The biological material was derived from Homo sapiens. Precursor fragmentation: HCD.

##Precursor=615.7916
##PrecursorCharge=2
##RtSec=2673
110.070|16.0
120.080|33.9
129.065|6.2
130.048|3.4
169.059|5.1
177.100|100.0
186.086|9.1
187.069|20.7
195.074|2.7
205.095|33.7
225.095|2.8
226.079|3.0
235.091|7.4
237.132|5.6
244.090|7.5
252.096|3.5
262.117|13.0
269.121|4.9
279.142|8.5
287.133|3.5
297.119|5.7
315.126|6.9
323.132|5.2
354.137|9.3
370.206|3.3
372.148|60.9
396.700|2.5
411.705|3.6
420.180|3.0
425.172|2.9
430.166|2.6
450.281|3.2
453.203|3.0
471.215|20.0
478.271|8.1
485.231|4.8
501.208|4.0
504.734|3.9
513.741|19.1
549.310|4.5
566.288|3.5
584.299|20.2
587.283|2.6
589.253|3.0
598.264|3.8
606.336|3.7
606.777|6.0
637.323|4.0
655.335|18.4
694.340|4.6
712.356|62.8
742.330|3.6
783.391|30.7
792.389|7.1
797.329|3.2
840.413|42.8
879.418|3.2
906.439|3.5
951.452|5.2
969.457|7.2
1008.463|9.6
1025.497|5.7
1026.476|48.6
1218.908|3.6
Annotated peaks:
a2	177.100
y7	712.356
y3	372.148
y11	1026.476
y9	840.413
immonium F	120.080
b2	205.095
y8	783.391
GQ(+0.98) internal	187.069
y5	584.299
y4	471.215
y11^2+	513.741
y6	655.335
immonium H	110.070
b3	262.117
y11-H2O	1008.463
y3-H2O	354.137
GAG internal	186.086
GQ(+0.98)G internal	244.090
y2	235.091
y10	969.457
GQ(+0.98)GA internal	315.126
GA internal	129.065
parent-H2O^2+	606.777
VH internal	237.132
y10-H2O	951.452
y10^2+	485.231
y7-H2O	694.340
y6-H2O	637.323
b6-H2O	501.208
y11-H2O^2+	504.734
y9-H2O^2+	411.705
y5-H2O	566.288
y1-H2O	130.048
y4-H2O	453.203
HS internal	225.095
b5-H2O	430.166
Putative peptide: GFGQ(+0.98)GAGALVHSE
Posterior probability: 0.99
Mods: deamidation on Q4; Molecular formula: C53H79N15O19; Calculated mass: 1229.5677 Da; Error: +0.8 ppm; Observed mass: 1229.569 Da; Order not fixed by the main ion series: G1-F2, S12-E13